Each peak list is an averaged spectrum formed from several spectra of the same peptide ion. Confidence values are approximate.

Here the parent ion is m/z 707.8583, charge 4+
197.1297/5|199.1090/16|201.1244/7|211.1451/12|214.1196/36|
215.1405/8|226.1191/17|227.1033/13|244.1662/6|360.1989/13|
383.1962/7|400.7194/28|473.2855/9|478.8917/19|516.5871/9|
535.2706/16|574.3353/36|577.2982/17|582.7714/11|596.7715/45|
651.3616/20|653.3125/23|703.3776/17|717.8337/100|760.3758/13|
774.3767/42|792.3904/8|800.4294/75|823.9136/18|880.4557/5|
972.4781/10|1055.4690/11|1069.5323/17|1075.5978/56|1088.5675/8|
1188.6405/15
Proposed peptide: RYPHEGWEHIEIVLPGDPETLNAR - 0.99
Protein: Protein YecM (yecM, P52007) | Residues: 105-128 | Species: Escherichia coli | Order not fixed by the main ion series: R1-E8, G16-D17, N22-R24
Fragment ions: [(197.1297, "int. TL-H2O"), (199.1090, "int. PE-CO"), (211.1451, "int. LP"), (215.1405, "int. TL"), (227.1033, "int. PE"), (360.1989, "y(3)"), (383.1962, "int. LPGD"), (400.7194, "y(7) 2+"), (473.2855, "y(4)"), (478.8917, "b(11) 3+"), (516.5871, "b(12) 3+"), (535.2706, "y(10) 2+"), (574.3353, "y(5)"), (596.7715, "b(9) 2+"), (653.3125, "b(10) 2+"), (703.3776, "y(6)"), (717.8337, "b(11) 2+"), (774.3767, "b(12) 2+"), (800.4294, "y(7)"), (823.9136, "b(13) 2+"), (880.4557, "b(14) 2+"), (972.4781, "y(9)"), (1055.4690, "b(8)"), (1069.5323, "y(10)")]

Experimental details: Sample species: Escherichia coli. Fragmentation type: HCD.